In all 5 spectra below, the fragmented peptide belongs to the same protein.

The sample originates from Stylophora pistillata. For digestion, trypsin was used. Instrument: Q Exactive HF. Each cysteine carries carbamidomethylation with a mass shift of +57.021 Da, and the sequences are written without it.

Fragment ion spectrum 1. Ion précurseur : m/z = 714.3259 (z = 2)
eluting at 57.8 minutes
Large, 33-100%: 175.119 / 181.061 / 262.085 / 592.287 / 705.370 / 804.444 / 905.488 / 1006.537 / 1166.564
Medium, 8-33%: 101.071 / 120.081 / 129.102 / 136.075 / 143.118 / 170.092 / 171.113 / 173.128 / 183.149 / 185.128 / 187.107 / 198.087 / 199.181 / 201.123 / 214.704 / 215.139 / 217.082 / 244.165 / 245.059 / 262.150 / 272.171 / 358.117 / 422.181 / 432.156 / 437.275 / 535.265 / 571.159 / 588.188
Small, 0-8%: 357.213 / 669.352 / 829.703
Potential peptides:
#1 NM(+15.99)CTTVLGLCSR, almost certain, 99%
What each peak is: y(1) (175.119); y(2) (262.150); y(3) (422.181); y(4) (535.265); y(5) (592.287); y(6) (705.370); y(7) (804.444); y(8) (905.488); y(9) (1006.537); y(10) (1166.564); b(2) (262.085); b(2)-CH4SO (198.087); b(2)-NH3 (245.059); b(3)-CH4SO (358.117); int(LG-CO) (143.118); int(LG) (171.113); int(TV-CO) (173.128); int(TV) (201.123)

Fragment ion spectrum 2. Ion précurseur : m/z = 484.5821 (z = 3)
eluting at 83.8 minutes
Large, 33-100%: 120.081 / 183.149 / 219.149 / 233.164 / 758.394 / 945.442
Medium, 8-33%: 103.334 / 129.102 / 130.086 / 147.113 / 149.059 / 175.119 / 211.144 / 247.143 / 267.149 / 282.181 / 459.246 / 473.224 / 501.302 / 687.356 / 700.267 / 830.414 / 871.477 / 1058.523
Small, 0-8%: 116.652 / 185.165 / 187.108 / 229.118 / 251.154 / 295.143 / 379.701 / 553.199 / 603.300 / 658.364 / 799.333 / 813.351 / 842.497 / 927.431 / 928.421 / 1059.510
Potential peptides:
#1 VFFIDGN(+0.98)HQFVK, highly likely, 95%
What each peak is: y(1) (147.113); y(5) (658.364); y(7) (830.414); y(8) (945.442); y(8) 2+ (473.224); y(9) (1058.523); y(10) 2+ (603.300); b(2) (247.143); y(1)-H2O (129.102); y(1)-NH3 (130.086); y(8)-H2O (927.431); y(8)-NH3 (928.421); a(2) (219.149); int(ID) (229.118); int(FF-CO) (267.149); int(FF) (295.143); immonium F (120.081)

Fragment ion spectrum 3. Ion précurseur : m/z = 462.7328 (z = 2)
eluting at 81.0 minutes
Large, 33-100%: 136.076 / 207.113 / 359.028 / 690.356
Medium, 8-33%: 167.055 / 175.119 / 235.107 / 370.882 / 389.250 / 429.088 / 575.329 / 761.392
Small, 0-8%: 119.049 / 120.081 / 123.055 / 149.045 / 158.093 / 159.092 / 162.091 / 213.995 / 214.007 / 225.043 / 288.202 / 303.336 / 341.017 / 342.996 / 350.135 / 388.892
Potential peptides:
#1 YAN(+0.98)WTLR, almost certain, 99%
What each peak is: y(1) (175.119); y(2) (288.202); y(3) (389.250); y(4) (575.329); y(5) (690.356); y(6) (761.392); b(2) (235.107); b(3) (350.135); y(1)-NH3 (158.093); a(2) (207.113); immonium Y (136.076); immonium W (159.092)

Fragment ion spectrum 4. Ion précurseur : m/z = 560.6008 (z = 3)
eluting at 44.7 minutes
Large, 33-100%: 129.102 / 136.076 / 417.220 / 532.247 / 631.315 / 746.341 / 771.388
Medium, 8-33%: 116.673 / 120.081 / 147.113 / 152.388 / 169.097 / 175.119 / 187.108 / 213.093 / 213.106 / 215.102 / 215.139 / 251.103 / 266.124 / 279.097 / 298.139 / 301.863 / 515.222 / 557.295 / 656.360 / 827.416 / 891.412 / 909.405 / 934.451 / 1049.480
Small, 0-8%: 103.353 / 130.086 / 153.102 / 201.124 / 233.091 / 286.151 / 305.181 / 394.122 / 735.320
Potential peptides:
#1 KIEADVDYN(+0.98)VDNQR, almost certain, 99%
What each peak is: y(1) (175.119); y(3) (417.220); y(4) (532.247); y(5) (631.315); y(6) (746.341); y(7) (909.405); b(5) (557.295); b(6) (656.360); b(7) (771.388); b(8) (934.451); b(9) (1049.480); y(2)-NH3 (286.151); y(4)-NH3 (515.222); int(DV-CO) (187.108); int(DV) (215.102); int(DY-CO) (251.103); int(DY) (279.097); int(DYN(+0.98)) (394.122); immonium Y (136.076)

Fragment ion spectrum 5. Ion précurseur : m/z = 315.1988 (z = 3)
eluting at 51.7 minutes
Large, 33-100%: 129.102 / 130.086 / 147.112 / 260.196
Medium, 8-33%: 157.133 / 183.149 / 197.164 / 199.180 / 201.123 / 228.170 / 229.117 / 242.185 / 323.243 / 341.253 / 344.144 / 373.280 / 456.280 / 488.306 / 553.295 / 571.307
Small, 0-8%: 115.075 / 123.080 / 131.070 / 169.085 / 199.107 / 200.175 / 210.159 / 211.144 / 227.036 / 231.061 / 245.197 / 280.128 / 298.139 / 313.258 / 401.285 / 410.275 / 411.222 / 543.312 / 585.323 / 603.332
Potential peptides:
#1 KVIN(+0.98)DLIK, highly likely, 90%
#2 KVIN(+0.98)DLLK, less likely, 5%
Mass alone cannot separate the I and L versions.
What each peak is, taking the likeliest candidate: y(1) (147.112); y(2) (260.196); y(3) (373.280); y(4) (488.306); y(5) (603.332); b(2) (228.170); b(3) (341.253); b(4) (456.280); b(5) (571.307); y(1)-H2O (129.102); y(1)-NH3 (130.086); y(2)-H2O (242.185); y(5)-H2O (585.323); b(2)-H2O (210.159); b(2)-NH3 (211.144); b(3)-H2O (323.243); b(5)-H2O (553.295); a(2) (200.175); a(3) (313.258); a(5) (543.312); int(IN(+0.98)-CO) (201.123); int(IN(+0.98)) (229.117); int(N(+0.98)D) (231.061); int(IN(+0.98)D) (344.144)

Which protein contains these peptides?
Vitellogenin (AWC38_SpisGene2954, A0A2B4SSW5).